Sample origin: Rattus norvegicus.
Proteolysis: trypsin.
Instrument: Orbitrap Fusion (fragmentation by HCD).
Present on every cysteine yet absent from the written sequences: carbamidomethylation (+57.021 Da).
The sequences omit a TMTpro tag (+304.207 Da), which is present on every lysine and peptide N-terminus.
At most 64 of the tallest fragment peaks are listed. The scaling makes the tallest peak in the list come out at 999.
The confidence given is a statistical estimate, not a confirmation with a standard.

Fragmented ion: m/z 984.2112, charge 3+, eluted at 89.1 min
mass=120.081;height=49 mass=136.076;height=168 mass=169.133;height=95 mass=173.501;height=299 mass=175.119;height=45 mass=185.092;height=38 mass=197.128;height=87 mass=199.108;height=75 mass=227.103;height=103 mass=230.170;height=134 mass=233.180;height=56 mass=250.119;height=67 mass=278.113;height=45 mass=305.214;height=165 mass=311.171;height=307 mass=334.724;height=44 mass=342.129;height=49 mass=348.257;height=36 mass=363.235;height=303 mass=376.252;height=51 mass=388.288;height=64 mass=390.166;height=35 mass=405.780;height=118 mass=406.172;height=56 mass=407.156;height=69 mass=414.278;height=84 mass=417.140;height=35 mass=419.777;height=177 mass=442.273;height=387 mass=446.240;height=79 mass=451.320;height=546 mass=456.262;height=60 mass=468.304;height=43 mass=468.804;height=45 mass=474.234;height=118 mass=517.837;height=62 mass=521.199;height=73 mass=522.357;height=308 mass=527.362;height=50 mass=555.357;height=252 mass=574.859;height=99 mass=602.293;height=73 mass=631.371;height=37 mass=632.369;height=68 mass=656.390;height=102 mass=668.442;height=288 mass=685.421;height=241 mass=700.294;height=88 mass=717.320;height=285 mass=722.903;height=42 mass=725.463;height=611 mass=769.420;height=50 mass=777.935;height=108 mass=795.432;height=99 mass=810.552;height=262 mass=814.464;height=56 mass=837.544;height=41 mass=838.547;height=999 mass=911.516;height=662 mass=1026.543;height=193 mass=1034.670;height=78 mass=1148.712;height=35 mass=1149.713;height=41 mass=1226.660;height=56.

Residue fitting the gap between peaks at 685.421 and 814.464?
A residue mass of 129.043, that of glutamate (E), matches the observed gap of 129.043.

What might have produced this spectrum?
{"HILGIPVNYQDVASIDPEYAK": "almost certain, 99%"}

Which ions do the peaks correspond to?
136.076 -> Y immonium, 169.133 -> int PV-CO, 197.128 -> int PV, 199.108 -> int PE-CO, 227.103 -> int PE, 250.119 -> int NY-CO, 278.113 -> int NY, 305.214 -> whole tag, 311.171 -> int PVN, 334.724 -> b3 2+, 342.129 -> int DPE, 363.235 -> b4 2+, 390.166 -> int PEY, 406.172 -> int NYQ, 407.156 -> int YQD, 414.278 -> a1, 419.777 -> b5 2+, 442.273 -> b1, 451.320 -> y1, 456.262 -> y5 2+, 468.304 -> b6 2+, 468.804 -> b6 2+ isotope, 474.234 -> int PVNY, 517.837 -> b7 2+, 521.199 -> int NYQD, 522.357 -> y2, 527.362 -> a2, 555.357 -> b2, 574.859 -> b8 2+, 602.293 -> int PVNYQ, 656.390 -> b9 2+, 668.442 -> b3, 685.421 -> y3, 717.320 -> int PVNYQD, 725.463 -> b4, 769.420 -> b11-NH3 2+, 777.935 -> b11 2+, 810.552 -> a5, 814.464 -> y4, 838.547 -> b5, 911.516 -> y5, 1026.543 -> y6, 1034.670 -> b7, 1148.712 -> b8, 1149.713 -> b8 isotope, 1226.660 -> y8

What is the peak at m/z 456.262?
Peak m/z 456.262 -> y5 2+: the last 5 residues (PEYAK), charge 2+.

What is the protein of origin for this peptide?
E3 ubiquitin-protein ligase HACE1 (Hace1, D3ZBM7), residues 669 to 689.